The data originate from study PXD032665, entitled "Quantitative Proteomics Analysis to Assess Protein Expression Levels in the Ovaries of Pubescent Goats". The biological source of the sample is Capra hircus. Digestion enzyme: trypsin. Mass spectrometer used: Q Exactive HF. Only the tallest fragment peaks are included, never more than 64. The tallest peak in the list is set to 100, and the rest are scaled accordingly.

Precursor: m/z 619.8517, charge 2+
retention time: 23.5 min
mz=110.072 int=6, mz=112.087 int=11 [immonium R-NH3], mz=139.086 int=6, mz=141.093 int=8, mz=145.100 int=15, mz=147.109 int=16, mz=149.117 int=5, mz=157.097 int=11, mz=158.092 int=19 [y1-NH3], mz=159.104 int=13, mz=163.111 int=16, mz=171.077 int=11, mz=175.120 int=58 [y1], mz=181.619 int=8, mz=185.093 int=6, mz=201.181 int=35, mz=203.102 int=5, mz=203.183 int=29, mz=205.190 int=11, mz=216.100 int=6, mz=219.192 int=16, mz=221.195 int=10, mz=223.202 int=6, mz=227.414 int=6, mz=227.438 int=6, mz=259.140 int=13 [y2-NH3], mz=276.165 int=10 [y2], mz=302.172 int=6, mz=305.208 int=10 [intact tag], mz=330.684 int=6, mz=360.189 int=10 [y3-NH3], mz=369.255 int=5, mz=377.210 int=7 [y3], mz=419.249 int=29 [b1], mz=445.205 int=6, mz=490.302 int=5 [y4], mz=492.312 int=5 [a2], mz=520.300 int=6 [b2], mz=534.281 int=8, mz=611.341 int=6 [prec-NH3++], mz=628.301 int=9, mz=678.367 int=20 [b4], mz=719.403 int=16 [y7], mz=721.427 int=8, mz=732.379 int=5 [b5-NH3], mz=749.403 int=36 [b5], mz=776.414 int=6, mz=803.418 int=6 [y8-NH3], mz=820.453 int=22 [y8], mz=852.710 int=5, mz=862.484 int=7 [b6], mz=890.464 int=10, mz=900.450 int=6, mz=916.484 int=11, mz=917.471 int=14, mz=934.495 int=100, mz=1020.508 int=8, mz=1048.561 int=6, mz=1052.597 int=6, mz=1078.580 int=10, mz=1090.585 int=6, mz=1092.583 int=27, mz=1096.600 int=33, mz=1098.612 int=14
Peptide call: (+304.21)-NTTGALTTR (99%)
Mods: an iTRAQ 8-plex tag on the N-terminus; Theoretical neutral mass: 1237.6933 Da; Precursor mass error: -3.6 ppm; Intensity explained: 35%; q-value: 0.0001